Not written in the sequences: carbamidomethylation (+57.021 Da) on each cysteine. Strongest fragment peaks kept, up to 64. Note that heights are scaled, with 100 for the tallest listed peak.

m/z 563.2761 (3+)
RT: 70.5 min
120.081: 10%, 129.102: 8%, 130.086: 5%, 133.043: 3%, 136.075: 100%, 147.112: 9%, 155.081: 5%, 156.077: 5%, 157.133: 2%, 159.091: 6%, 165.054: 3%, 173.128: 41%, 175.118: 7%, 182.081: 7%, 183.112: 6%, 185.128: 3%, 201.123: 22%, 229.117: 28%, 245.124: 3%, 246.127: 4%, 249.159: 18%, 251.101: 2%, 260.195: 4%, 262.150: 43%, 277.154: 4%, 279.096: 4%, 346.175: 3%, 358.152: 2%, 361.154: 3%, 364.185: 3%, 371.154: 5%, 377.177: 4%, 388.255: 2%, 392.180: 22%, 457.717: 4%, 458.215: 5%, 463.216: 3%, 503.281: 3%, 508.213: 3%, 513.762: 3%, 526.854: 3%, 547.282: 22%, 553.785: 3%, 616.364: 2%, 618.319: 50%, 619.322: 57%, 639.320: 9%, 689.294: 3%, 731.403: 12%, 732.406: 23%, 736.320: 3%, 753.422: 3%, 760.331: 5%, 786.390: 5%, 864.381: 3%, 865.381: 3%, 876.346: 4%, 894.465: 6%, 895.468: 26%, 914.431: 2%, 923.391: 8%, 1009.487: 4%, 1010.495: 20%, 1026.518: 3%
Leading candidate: SLCLSNGGIFPETHR - about even, 40%
Observed mass: 1686.806 Da
Explained peaks: 120.081 -> F immonium, 133.043 -> C(cam) immonium, 173.128 -> a2, 175.118 -> y1, 183.112 -> b2-H2O, 201.123 -> b2, 361.154 -> b3, 639.320 -> y5, 786.390 -> y6

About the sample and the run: The biological material was derived from Homo sapiens. Cell lysates (1 mg protein) enriched on multiplexed kinase inhibitor beads (MIB), eluted, reduced, alkylated, trypsin digested, desalted; nanoLC C18 120-min gradient, Orbitrap data-dependent HCD MS/MS. Conditions of this sample: strain: hTERT ipn02.3 2lambda Schwann cell line; material: cultured Schwann cells; genotype: NF2 knockout; clone: NF2 knockout clone 3; medium: DMEM with 10% fetal bovine serum; extract: multiplexed kinase inhibitor bead (MIB) enrichment. Protease for the digest: trypsin. Instrument used: Q Exactive HF. Fragmentation used: HCD.